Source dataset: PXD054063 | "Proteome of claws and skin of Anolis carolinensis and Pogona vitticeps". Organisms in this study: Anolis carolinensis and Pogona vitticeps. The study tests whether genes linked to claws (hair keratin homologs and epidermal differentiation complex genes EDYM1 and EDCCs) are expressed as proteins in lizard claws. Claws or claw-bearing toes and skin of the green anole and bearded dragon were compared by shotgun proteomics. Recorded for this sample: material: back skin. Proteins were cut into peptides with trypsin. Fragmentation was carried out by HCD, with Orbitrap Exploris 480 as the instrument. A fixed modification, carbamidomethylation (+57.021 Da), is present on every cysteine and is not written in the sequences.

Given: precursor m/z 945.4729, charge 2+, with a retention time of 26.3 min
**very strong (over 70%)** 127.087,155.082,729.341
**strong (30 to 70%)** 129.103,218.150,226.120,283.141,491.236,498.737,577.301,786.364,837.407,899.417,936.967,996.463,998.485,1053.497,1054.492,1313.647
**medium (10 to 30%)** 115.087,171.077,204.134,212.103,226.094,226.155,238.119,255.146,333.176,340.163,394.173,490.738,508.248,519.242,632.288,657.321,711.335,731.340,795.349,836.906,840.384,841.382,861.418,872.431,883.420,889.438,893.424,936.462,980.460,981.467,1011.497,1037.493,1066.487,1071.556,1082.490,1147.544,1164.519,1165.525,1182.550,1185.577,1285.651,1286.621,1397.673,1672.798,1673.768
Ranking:
1) SEKERIEAQNQPFDAK	high
PTMs: none
Elemental formula: C80H128N24O29
Calculated monoisotopic mass: 1888.9279 Da
Precursor error: +1.8 ppm
Share of listed intensity explained: 28%
Observed mass: 1888.931 Da
Order not fixed by the main ion series: S1-I6, A8-Q9, P12-F13, A15-K16
Ions assigned:
129.103: y1-H2O
218.150: y2
333.176: y3
340.163: int NQP
577.301: y5
657.321: b11^2
836.906: b14^2
837.407: b14^2 iso1
872.431: b7
893.424: y15-NH3^2
936.462: precursor-H2O^2
936.967: precursor-NH3^2
1071.556: b9
1147.544: y10
1185.577: b10
1285.651: a11
1313.647: b11
1672.798: b14